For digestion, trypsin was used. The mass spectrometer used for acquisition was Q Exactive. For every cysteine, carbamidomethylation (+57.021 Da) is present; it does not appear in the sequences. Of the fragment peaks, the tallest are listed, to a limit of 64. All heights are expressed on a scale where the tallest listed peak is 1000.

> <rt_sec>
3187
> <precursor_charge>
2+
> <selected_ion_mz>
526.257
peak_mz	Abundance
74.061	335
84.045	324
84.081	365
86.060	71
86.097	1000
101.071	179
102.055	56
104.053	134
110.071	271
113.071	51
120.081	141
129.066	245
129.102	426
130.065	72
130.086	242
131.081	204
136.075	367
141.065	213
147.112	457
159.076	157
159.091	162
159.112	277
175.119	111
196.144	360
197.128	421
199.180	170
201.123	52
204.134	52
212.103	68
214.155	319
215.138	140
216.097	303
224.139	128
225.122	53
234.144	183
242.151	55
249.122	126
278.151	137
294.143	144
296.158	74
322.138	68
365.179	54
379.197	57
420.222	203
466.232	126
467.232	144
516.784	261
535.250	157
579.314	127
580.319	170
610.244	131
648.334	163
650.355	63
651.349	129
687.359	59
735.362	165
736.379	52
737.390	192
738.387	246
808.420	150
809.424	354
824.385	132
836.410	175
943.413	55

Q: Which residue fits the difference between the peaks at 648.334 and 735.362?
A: Observed 87.028, residue mass 87.032, matched to serine (S).

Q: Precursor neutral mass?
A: Computed: 1050.499 Da. Method: (m/z − 1.00728) × 2.

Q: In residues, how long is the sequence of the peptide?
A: 9 residues.

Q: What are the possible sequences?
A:
  TNTSLDWSK, firm, 99%

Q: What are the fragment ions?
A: 86.097: imm. L/I, 147.112: y1, 129.102: y1-H2O, 84.081: imm. K-NH3, 74.061: a1, 216.097: b2, 130.086: y1-NH3, 420.222: y3, 234.144: y2, 836.410: y7, 735.362: y6, 648.334: y5, 159.091: imm. W, 535.250: y4

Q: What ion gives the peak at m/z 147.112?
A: m/z 147.112 corresponds to y1, i.e. the last residue (K), charge 1+.

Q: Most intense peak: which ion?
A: Ion: imm. L/I. m/z: 86.097. Corresponds to the immonium ion of leucine or isoleucine.

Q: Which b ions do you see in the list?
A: b2.